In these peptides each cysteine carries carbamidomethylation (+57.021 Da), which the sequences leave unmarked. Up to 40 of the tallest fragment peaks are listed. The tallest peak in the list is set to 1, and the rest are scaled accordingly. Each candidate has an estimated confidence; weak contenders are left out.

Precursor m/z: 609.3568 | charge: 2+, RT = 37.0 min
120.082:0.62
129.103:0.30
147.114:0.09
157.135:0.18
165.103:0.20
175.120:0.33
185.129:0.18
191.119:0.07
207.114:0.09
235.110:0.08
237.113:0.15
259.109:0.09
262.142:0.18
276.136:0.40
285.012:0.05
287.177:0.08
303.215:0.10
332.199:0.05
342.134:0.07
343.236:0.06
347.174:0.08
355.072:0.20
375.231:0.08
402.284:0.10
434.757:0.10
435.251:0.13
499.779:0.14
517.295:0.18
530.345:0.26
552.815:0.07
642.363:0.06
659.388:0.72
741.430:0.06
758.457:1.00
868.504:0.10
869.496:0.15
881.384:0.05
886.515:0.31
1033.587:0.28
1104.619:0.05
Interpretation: LAFQVEQVKR
Assignment confidence: confident, 99%
Could also be: none
PTMs: none
Theoretical neutral mass: 1216.6928 Da
Precursor mass error: +5.1 ppm
Matched intensity: 73%
Cleavages seen: 9 of 9
Organism: Homo sapiens
Residues whose order the peaks leave open: none
Ions assigned:
120.082:0.62 "immonium F"
129.103:0.30 "?"
147.114:0.09 "?"
157.135:0.18 "a2"
165.103:0.20 "?"
175.120:0.33 "y1"
185.129:0.18 "b2"
191.119:0.07 "?"
207.114:0.09 "?"
235.110:0.08 "?"
237.113:0.15 "?"
259.109:0.09 "?"
262.142:0.18 "?"
276.136:0.40 "internal FQ"
285.012:0.05 "?"
287.177:0.08 "?"
303.215:0.10 "y2"
332.199:0.05 "b3"
342.134:0.07 "?"
343.236:0.06 "?"
347.174:0.08 "internal AFQ"
355.072:0.20 "?"
375.231:0.08 "?"
402.284:0.10 "y3"
434.757:0.10 "y7-18^2"
435.251:0.13 "y7-17^2"
499.779:0.14 "?"
517.295:0.18 "y8^2"
530.345:0.26 "y4"
552.815:0.07 "y9^2"
642.363:0.06 "y5-17"
659.388:0.72 "y5"
741.430:0.06 "y6-17"
758.457:1.00 "y6"
868.504:0.10 "y7-18"
869.496:0.15 "y7-17"
881.384:0.05 "?"
886.515:0.31 "y7"
1033.587:0.28 "y8"
1104.619:0.05 "y9"

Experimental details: The sample was obtained from Homo sapiens. The technique used to fragment the peptides was HCD.